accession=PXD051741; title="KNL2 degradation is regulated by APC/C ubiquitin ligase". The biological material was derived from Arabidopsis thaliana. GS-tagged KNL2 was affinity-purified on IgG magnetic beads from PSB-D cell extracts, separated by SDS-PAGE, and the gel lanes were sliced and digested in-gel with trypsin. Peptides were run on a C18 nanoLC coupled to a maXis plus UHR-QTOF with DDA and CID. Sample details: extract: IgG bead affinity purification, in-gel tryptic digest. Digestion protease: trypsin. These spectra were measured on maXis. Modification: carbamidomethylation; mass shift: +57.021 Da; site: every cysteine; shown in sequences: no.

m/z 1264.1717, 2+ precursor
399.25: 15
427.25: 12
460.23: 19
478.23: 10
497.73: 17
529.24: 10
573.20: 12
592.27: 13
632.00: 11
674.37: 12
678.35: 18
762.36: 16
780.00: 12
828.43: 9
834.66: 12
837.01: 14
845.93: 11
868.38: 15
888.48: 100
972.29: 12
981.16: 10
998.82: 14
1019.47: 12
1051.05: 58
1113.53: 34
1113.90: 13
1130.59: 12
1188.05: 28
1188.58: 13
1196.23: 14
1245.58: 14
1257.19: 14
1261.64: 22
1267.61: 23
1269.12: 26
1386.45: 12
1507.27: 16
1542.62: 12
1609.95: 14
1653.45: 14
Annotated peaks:
478.23	y4
678.35	y6
888.48	y8
1051.05	y19++
427.25	b4
Best candidate: VVDIPNSMTVLDELLPISIEMAK (60%); or something else (40%)
Observed mass: 2526.329 Da